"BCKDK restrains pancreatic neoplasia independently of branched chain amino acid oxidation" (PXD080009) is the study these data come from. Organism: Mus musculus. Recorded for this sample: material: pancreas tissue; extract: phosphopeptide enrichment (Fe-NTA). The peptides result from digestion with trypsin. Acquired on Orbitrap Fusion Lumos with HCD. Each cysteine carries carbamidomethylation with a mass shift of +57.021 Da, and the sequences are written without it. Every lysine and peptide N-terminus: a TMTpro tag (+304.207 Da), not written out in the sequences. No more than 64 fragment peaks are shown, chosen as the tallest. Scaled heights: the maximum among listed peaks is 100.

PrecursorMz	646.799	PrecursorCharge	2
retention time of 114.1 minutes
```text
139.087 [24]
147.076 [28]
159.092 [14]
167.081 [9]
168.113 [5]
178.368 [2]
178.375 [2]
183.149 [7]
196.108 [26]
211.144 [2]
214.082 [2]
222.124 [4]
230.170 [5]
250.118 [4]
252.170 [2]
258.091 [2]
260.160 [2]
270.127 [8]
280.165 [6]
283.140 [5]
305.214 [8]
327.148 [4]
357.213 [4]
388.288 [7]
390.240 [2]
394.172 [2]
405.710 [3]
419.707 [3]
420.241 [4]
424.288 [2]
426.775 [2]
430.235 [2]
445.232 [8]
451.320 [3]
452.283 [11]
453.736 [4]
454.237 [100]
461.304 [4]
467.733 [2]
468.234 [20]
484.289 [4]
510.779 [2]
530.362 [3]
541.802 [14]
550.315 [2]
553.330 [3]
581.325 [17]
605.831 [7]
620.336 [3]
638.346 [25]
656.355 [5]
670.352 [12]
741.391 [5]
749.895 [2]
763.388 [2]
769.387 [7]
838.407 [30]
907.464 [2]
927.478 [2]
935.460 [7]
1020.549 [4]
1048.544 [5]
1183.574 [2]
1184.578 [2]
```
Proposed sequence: FEGMS(ph)PLQ
Match confidence: 0.99
Next best: n/a
Theoretical neutral mass: 1291.5844 Da | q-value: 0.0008 | Protein: BolA-like protein 1 (Bola1, Q9D8S9) | Species: Mus musculus | Specificity: one end was not made by the enzyme | Order taken from the database: none
Annotation: 147.076: y1; 260.160: y2; 357.213: y3; 452.283: b1; 581.325: b2; 638.346: b3; 769.387: b4; 620.336: b3-H2O; 838.407: b5-H3PO4; 935.460: b6-H3PO4; 1048.544: b7-H3PO4; 424.288: a1; 553.330: a2; 741.391: a4; 305.214: tag ion